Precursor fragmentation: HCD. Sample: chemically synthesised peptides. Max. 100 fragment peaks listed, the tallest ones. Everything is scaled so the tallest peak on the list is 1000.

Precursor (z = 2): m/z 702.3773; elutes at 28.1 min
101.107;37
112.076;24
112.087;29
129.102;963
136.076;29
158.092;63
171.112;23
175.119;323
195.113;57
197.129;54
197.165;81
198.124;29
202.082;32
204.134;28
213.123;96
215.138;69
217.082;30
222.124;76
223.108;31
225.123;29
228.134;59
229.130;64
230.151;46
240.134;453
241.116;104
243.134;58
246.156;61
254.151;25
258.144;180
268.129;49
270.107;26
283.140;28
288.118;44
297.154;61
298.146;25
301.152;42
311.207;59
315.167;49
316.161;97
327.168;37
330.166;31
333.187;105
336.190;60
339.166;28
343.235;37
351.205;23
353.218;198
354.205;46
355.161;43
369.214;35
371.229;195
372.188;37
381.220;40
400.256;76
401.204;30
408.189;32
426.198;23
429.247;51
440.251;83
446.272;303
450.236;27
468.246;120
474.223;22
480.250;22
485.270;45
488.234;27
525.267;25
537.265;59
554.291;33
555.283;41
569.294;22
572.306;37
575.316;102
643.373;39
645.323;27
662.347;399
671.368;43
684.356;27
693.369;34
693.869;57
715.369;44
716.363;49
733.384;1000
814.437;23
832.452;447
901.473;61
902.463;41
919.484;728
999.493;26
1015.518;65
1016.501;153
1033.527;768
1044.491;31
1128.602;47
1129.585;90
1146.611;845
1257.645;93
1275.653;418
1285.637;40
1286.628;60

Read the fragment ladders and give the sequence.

Precursor neutral mass is 1402.740 Da (m/z 702.3773, charge state 2+).

Reading the y ions from the C-terminus, with water plus a proton (19.018) as the start:
y1 175.119: +156.101 = R
y2 246.156: +71.037 = A
y3 333.187: +87.031 = S
y4 446.272: +113.085 = L/I
y5 575.316: +129.044 = E
y6 662.347: +87.031 = S
y7 733.384: +71.037 = A
y8 832.452: +99.068 = V
y9 919.484: +87.032 = S
y10 1033.527: +114.043 = N
y11 1146.611: +113.084 = L/I
y12 1275.653: +129.042 = E
Step from the last y ion to MH+: 128.09 = K

b ions in order from the N-terminus, measured from a proton (1.007):
b2 258.144: +257.137 = a gap, perhaps E + K, or R + T
b3 371.229: +113.085 = L/I
b4 485.270: +114.041 = N
b5 572.306: +87.036 = S
b6 671.368: +99.062 = V

Peptide matched to the spectrum: KELNSVASELSAR, computed mass 1402.742 Da. Caveat: nothing in these steps tells L from I.

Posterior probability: 99%
Assigned peaks: 101.11 a1; 112.09 Imm-R-NH3; 158.09 y1-NH3; 171.11 int(VA); 175.12 y1; 202.08 int(NS); 215.14 int(EL-CO); 217.08 int(SE); 225.12 int(EL-H2O); 228.13 int(LN); 229.13 y2-NH3; 230.15 a2; 240.13 b2-H2O; 241.12 b2-NH3; 243.13 int(EL); 246.16 y2; 258.14 b2; 270.11 int(ASE-H2O); 283.14 int(NSV-H2O); 288.12 int(ASE); 297.15 int(LNS-H2O); 301.15 int(NSV); 315.17 int(LNS); 316.16 y3-NH3; 330.17 int(SEL); 333.19 y3; 336.19 b6++; 343.24 a3; 353.22 b3-H2O; 354.21 b3-NH3; 371.23 b3; 372.19 int(NSVA); 401.20 int(ASEL); 429.25 y4-NH3; 446.27 y4; 468.25 b4-NH3; 485.27 b4; 554.29 b5-H2O; 555.28 b5-NH3; 572.31 b5; 575.32 y5; 643.37 a6; 645.32 y6-NH3; 662.35 y6; 671.37 b6; 693.37 precursor-H2O++; 693.87 precursor-NH3++; 715.37 y7-H2O; 716.36 y7-NH3; 733.38 y7; 814.44 y8-H2O; 832.45 y8; 901.47 y9-H2O; 902.46 y9-NH3; 919.48 y9; 1015.52 y10-H2O; 1016.50 y10-NH3; 1033.53 y10; 1128.60 y11-H2O; 1129.59 y11-NH3; 1146.61 y11; 1257.65 y12-H2O; 1275.65 y12